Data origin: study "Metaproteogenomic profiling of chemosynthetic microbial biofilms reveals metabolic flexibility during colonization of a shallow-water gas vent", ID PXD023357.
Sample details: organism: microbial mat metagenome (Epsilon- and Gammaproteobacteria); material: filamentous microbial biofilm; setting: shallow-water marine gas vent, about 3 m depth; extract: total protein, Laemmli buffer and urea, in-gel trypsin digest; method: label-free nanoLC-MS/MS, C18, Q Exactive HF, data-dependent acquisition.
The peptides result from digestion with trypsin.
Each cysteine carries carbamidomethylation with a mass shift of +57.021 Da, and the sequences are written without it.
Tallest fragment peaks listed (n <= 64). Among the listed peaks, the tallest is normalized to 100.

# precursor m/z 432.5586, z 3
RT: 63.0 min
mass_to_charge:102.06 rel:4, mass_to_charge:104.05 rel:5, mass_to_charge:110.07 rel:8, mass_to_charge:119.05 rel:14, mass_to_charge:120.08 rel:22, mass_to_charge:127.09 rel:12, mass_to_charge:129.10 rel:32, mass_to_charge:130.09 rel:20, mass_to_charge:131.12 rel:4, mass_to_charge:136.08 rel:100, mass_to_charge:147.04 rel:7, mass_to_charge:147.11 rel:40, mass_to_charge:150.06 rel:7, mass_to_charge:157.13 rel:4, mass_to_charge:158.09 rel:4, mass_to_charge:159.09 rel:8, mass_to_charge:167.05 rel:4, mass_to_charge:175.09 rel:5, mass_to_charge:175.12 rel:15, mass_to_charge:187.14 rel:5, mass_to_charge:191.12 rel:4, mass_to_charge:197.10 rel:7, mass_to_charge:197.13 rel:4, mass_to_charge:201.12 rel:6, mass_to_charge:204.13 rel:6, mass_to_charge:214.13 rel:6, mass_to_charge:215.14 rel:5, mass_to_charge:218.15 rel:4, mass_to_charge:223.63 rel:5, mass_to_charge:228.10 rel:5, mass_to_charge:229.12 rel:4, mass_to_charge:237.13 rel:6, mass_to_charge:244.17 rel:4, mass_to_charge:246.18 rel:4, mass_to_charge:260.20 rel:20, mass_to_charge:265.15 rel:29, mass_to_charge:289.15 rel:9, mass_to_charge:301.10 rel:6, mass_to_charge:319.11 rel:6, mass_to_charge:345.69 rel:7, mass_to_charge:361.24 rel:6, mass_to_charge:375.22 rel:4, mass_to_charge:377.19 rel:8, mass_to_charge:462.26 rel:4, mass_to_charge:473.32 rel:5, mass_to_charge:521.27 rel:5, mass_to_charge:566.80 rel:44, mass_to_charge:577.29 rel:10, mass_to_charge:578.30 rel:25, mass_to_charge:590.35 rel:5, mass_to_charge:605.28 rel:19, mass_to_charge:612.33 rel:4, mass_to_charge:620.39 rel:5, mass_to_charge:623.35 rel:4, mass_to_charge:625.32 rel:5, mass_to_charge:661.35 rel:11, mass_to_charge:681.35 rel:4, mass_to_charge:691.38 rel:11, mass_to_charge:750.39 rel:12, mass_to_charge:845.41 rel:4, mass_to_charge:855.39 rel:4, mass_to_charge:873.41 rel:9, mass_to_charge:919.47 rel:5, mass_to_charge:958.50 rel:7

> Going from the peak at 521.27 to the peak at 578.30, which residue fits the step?
Difference 57.03, in line with glycine (G) (residue mass 57.02).

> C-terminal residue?
K, that is, lysine.

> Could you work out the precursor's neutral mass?
1294.654 Da, from (m/z − 1.00728) × 3.

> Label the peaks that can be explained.
y(1) +K 147.11, y(2) +I 260.20, y(3) +T 361.24, y(4) +C 521.27, y(5) +G 578.30, y(6) +L 691.38, y(8) +PM 919.47, y(10)^2 +GR 566.80, b(3) +YGR 377.19, b(5) +PM 605.28, y(1)-H2O 129.10, y(1)-NH3 130.09, a(5) 577.29, int. TI-CO 187.14, int. TI-H2O 197.13, int. GR 214.13, int. TI 215.14, int. GCT-H2O 301.10, int. GCT 319.11, immonium M 104.05, immonium Y 136.08

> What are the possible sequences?
YGRPMLGCTIK - 99%

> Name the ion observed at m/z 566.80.
The signal at m/z 566.80 corresponds to y(10)^2, namely the last 10 residues (GRPMLGCTIK), charge 2+.

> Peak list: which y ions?
y1, y2, y3, y4, y5, y6, y8 and y10.